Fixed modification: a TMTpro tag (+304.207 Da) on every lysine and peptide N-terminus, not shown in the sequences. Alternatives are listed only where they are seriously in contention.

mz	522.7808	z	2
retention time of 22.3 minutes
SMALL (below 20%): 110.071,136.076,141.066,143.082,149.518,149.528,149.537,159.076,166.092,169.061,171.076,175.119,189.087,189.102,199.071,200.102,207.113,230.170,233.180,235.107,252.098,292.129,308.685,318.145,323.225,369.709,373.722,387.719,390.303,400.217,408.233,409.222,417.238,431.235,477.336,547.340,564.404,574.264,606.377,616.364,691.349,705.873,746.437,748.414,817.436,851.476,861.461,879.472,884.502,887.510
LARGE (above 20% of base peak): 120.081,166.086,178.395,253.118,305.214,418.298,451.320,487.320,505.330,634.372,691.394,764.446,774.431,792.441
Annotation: 120.081 Imm-F, 141.066 internal GT-H2O, 159.076 internal GT, 166.086 y_1, 171.076 internal TS-H2O, 189.087 internal TS, 235.107 y_2-H2O, 253.118 y_2, 305.214 tag ion, 390.303 a_1, 418.298 b_1, 477.336 a_2, 487.320 b_2-H2O, 505.330 b_2, 606.377 a_3, 616.364 b_3-H2O, 634.372 b_3, 691.394 b_4, 764.446 a_5, 774.431 b_5-H2O, 792.441 b_5, 851.476 a_6, 861.461 b_6-H2O, 879.472 b_6
Peptide matches:
#1 LSEGTSF (almost certain, 99%)
Modifications: only the fixed ones
Formula: C40[13C]7H74N8[15N]2O16
Precursor error: +1.0 ppm
Matched intensity: 70%
Neutral mass: 1043.547 Da

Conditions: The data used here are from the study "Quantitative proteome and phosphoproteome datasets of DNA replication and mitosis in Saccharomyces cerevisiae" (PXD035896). The sample was sourced from Saccharomyces cerevisiae. Proteins were subjected to digestion with trypsin. Fragment ions were generated by HCD.